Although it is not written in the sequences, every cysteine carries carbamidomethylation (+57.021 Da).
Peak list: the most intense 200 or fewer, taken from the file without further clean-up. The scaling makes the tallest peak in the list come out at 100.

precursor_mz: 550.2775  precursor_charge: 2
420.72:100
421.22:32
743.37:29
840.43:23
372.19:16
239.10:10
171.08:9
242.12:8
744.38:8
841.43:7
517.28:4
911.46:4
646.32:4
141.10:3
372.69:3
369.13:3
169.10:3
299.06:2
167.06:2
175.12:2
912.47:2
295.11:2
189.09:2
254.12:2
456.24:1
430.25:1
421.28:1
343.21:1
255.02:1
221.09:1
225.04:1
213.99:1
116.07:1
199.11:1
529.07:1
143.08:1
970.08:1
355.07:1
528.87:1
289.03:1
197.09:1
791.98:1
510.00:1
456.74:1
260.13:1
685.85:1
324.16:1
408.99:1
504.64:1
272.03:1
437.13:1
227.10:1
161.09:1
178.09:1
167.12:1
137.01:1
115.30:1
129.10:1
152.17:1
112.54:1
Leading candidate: STAPPESSPAR 0.99
Calculated mass: 1098.5306 Da
Share of listed intensity explained: 87%
Source protein: Ankyrin repeat and SOCS box protein 2 (ASB2, Q96Q27)
Precursor neutral mass: 1098.540 Da
Assignments: 141.10 int(AP-CO), 161.09 a2, 169.10 int(AP), 171.08 b2-H2O, 175.12 y1, 189.09 b2, 199.11 int(PE-CO), 227.10 int(PE), 242.12 b3-H2O, 260.13 b3, 324.16 int(PPE), 343.21 y3, 372.19 y7^2+, 372.69 y7^2+ iso1, 420.72 y8^2+, 421.22 y8^2+ iso1, 430.25 y4, 456.24 y9^2+, 456.74 y9^2+ iso1, 517.28 y5, 646.32 y6, 743.37 y7, 744.38 y7 iso1, 840.43 y8, 841.43 y8 iso1, 911.46 y9, 912.47 y9 iso1

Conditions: The sample was sourced from Homo sapiens. Proteins were subjected to digestion with trypsin. Acquired with HCD fragmentation.